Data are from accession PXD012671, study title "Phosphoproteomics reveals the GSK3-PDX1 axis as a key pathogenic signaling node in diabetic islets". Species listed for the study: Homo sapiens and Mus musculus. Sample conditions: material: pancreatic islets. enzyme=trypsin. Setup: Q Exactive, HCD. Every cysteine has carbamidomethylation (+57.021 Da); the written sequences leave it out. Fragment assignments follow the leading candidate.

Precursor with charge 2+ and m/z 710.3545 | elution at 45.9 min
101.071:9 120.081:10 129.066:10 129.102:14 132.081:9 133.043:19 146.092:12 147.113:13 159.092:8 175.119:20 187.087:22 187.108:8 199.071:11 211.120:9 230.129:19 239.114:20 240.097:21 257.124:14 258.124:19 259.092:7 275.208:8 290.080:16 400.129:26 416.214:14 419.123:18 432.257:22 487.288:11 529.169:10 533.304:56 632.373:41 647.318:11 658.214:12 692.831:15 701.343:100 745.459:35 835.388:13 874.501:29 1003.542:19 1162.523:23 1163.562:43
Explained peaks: {"175.119": "y1", "432.257": "y4", "533.304": "y5", "632.373": "y6", "745.459": "y7", "874.501": "y8", "1003.542": "y9", "257.124": "b2", "239.114": "b2-H2O", "240.097": "b2-NH3", "400.129": "b3-NH3", "529.169": "b4-NH3", "658.214": "b5-NH3", "101.071": "a1", "701.343": "precursor-H2O^2", "259.092": "internal EE", "290.080": "internal CE", "419.123": "internal CEE", "133.043": "C(cam) immonium"}
Putative peptide: QQCEELVTGTVR
ID confidence: strong
Mods: only the fixed ones | Molecular formula: C57H98N18O22S | Monoisotopic mass: 1418.6824 Da | Precursor mass error: +8.5 ppm | Share of listed intensity explained: 62% | Cleavages seen: 8 of 11 | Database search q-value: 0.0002 | Protein: Sorting nexin-4 (SNX4, O95219) | Position in protein: 340-351 | Species: Homo sapiens | Stretches of unproven order: G9-V11